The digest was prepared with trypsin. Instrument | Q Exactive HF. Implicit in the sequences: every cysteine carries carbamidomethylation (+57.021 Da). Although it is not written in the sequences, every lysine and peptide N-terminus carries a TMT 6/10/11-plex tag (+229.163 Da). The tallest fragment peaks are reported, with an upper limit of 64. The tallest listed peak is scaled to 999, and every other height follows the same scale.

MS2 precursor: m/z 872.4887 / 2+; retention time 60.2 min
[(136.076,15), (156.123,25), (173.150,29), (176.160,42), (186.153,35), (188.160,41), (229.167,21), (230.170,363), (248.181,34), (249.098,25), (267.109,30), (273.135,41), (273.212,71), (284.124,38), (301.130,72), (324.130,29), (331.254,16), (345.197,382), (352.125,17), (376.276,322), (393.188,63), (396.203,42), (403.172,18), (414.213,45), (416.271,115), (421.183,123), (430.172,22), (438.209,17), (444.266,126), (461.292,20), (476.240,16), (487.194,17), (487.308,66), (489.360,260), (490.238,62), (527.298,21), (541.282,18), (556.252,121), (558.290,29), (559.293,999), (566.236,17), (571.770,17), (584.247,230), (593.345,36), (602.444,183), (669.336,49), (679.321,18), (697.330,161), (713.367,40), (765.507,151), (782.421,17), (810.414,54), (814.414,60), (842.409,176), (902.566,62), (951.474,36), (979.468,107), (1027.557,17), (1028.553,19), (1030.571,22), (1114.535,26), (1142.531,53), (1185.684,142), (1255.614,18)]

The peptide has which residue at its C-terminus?
K (lysine).

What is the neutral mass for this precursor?
The expression (m/z − 1.00728) × 2 evaluates to 1742.963 Da.

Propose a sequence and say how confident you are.
  DVDPGEHYIIK | 99%

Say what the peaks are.
- 136.076: immonium Y
- 230.170: intact tag
- 249.098: int. EH-H2O
- 267.109: int. EH
- 273.135: int. HY-CO
- 284.124: int. PGE
- 301.130: int. HY
- 324.130: int. GEH
- 345.197: b1
- 376.276: y1
- 414.213: int. HYI
- 416.271: a2
- 421.183: int. PGEH
- 430.172: int. EHY
- 444.266: b2
- 487.194: int. GEHY
- 489.360: y2
- 490.238: b7++
- 527.298: int. HYII
- 541.282: b3-H2O
- 559.293: b3
- 571.770: b8++
- 584.247: int. PGEHY
- 593.345: y8++
- 602.444: y3
- 697.330: int. PGEHYI
- 713.367: b5
- 765.507: y4
- 814.414: a6
- 842.409: b6
- 902.566: y5
- 951.474: a7
- 979.468: b7
- 1114.535: a8
- 1142.531: b8
- 1185.684: y8
- 1255.614: b9

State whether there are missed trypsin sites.
Zero missed sites.

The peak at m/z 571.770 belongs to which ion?
Identity of m/z 571.770: b8++ - the first 8 residues (DVDPGEHY), charge 2+.

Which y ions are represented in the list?
y1, y2, y3, y4, y5 and y8.

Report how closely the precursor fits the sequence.
+1.1 ppm, based on a calculated m/z of 872.4877.